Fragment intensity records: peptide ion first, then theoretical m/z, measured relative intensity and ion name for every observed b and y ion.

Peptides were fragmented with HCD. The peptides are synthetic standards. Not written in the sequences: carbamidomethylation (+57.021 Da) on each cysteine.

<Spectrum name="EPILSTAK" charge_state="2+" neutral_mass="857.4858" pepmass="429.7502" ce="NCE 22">
<moz>147.113 218.150 316.703 319.198 365.229 406.230 519.314 632.398</moz>
<rel>4 5 18 17 7 100 69 28</rel>
<label>"y1" "y2" "y6(2+)" "y3" "y7(2+)" "y4" "y5" "y6"</label>
</Spectrum>

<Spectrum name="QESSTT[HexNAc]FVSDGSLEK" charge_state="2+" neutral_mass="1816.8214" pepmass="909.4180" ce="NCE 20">
<moz>147.113 258.108 276.155 345.140 389.239 432.173 533.220 533.293 648.320 735.352 834.420 981.489 1285.616 1473.696 1560.728</moz>
<rel>13 47 11 14 8 3 6 23 15 100 46 46 4 7 15</rel>
<label>"y1" "b2" "y2" "b3" "y3" "b4" "b5" "y5" "y6" "y7" "y8" "y9" "y10" "y12" "y13"</label>
</Spectrum>

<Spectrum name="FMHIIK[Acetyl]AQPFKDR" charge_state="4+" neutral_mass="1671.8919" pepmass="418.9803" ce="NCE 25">
<moz>175.119 290.146 331.685 344.526 370.204 382.221 395.714 406.728 416.175 418.241 419.227 419.915 431.233 442.247 465.602 506.276 509.282 516.285 529.259 565.309 572.827 629.369 642.343 662.362 697.899 790.421 812.449 861.458 883.486</moz>
<rel>6 3 17 4 4 2 1 5 21 10 72 3 15 2 35 2 100 44 12 4 25 29 6 39 6 3 1 5 2</rel>
<label>"y1" "y2" "y5(2+)" "y8(3+)" "b9(3+)" "y9(3+)" "y6(2+)" "b6(2+)" "b3" "y3" "b10(3+)" "y10(3+)" "y7(2+)" "b7(2+)" "y11(3+)" "b8(2+)" "y12(3+)" "y8(2+)" "b4" "y4" "y9(2+)" "y10(2+)" "b5" "y5" "y11(2+)" "y6" "b6" "y7" "b7"</label>
</Spectrum>